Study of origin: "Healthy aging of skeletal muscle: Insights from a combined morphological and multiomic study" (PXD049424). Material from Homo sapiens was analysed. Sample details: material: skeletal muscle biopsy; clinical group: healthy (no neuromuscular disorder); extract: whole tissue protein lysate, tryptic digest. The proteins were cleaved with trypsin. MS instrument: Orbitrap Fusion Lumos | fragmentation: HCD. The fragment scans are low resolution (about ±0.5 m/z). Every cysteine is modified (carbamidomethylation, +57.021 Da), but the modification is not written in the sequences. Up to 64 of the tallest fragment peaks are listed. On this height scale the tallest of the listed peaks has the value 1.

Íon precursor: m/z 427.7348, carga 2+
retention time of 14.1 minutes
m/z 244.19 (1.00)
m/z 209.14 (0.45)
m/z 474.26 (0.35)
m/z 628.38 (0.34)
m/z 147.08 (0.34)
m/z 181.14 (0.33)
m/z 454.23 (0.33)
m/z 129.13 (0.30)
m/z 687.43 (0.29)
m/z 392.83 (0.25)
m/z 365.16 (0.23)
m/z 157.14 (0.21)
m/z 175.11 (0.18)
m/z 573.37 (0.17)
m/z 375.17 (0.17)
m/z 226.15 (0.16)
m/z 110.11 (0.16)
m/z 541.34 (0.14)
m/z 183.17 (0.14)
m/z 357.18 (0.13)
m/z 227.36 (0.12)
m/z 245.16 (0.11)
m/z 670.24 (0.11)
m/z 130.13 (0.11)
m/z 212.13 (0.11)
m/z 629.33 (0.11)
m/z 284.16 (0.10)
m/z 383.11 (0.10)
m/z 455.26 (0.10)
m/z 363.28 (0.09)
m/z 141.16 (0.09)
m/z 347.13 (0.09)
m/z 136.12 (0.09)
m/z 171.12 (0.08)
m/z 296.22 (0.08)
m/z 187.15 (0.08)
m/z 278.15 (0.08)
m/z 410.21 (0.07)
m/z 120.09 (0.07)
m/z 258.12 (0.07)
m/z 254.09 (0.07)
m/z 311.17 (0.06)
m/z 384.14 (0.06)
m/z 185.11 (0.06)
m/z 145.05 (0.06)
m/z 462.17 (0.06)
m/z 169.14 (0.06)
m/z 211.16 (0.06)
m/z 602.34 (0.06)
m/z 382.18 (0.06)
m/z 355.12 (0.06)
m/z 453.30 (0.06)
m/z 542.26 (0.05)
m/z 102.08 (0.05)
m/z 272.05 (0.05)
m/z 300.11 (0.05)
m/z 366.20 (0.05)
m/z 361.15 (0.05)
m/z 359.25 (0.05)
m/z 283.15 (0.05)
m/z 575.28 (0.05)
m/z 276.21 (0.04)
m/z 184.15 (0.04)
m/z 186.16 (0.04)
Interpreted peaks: a1 at 102.08, y1-H2O at 129.13, y1 at 147.08, b2-H2O at 209.14, y2-H2O at 226.15, y2 at 244.19, b3-H2O at 296.22, y3 at 357.18, y7++ at 363.28, b4-H2O at 383.11, y4 at 454.23, y4 13C at 455.26, y5 at 541.34, y5 13C at 542.26, y6 at 628.38, y6 13C at 629.33
Plausible peptides:
1. EPSSPLPK | 99%
Mods: none | Chemical formula: C38H63N9O13 | Calculated mass: 853.4545 Da | Precursor mass error: +0.6 ppm | Matched intensity: 43% | Bonds covered: 7 of 7 | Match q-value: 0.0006 | Protein match: Junctional sarcoplasmic reticulum protein 1 (JSRP1, Q96MG2) | Residues: 171-178 | Organism: Homo sapiens